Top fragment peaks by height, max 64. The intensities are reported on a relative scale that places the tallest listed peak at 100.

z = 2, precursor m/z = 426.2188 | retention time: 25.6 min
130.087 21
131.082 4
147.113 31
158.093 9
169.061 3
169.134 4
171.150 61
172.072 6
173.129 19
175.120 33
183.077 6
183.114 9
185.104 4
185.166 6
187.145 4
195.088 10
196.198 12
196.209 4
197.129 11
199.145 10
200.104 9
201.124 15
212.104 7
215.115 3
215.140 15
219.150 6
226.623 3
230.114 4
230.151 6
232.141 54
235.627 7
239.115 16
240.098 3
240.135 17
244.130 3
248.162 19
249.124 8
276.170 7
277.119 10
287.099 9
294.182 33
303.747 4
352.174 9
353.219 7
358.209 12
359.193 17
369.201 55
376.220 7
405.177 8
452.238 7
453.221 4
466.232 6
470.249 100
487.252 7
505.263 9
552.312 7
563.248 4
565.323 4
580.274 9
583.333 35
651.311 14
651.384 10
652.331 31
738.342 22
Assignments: 147.11 = y1 +K | 294.18 = y2 +F | 466.23 = y4 +GD | 580.27 = y5 +N | 651.31 = y6 +A | 738.34 = y7 +S | 201.12 = b2 +LS | 130.09 = y1-NH3 | 276.17 = y2-H2O | 563.25 = y5-NH3 | 183.11 = b2-H2O | 173.13 = a2 | 287.10 = int(NGD)
Proposed peptide: LSANGDFK, 99%
Modified residues: none; Precursor mass error: +5.4 ppm; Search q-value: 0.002; Measured neutral mass: 850.423 Da; Stretches of unproven order: G5-D6

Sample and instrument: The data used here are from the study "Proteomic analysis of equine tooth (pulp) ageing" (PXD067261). Biological source: Equus caballus. The sample: material: dental pulp of cheek tooth; extract: guanidine hydrochloride extract. The proteins were cleaved with trypsin. Instrument used: Q Exactive HF.